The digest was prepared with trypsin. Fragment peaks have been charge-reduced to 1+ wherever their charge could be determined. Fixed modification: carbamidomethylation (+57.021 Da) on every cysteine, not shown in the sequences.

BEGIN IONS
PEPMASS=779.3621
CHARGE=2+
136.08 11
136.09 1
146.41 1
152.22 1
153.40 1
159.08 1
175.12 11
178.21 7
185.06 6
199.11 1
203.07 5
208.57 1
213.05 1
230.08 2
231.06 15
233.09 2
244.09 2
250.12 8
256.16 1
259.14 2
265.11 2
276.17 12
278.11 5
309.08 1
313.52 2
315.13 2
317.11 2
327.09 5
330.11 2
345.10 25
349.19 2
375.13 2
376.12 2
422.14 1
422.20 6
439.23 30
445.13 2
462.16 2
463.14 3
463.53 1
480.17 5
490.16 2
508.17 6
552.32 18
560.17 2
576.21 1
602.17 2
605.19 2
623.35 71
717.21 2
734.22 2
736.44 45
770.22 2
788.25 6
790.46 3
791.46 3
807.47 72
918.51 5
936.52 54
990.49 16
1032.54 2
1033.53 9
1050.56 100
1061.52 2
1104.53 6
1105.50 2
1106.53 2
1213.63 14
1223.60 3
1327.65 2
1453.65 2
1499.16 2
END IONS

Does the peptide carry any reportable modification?
No.

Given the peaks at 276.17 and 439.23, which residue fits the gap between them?
Observed difference: 163.06. Matching residue: tyrosine (Y). Residue mass: 163.06.

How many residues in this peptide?
13 residues long.

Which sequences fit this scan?
DDNYNEAIALYTR (99%)

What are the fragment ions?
[(136.08, "imm. Y"), (175.12, "y1"), (203.07, "a2"), (213.05, "b2-H2O"), (230.08, "internal DN"), (231.06, "b2"), (244.09, "internal NE"), (250.12, "internal NY-CO"), (259.14, "y2-NH3"), (276.17, "y2"), (278.11, "internal NY"), (315.13, "internal NEA"), (317.11, "a3"), (327.09, "b3-H2O"), (345.10, "b3"), (422.20, "y3-NH3"), (439.23, "y3"), (480.17, "a4"), (490.16, "b4-H2O"), (508.17, "b4"), (552.32, "y4"), (605.19, "b5-NH3"), (623.35, "y5"), (734.22, "b6-NH3"), (736.44, "y6"), (807.47, "y7"), (918.51, "y8-H2O"), (936.52, "y8"), (1032.54, "y9-H2O"), (1033.53, "y9-NH3"), (1050.56, "y9"), (1213.63, "y10")]

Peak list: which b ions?
b2, b3 and b4.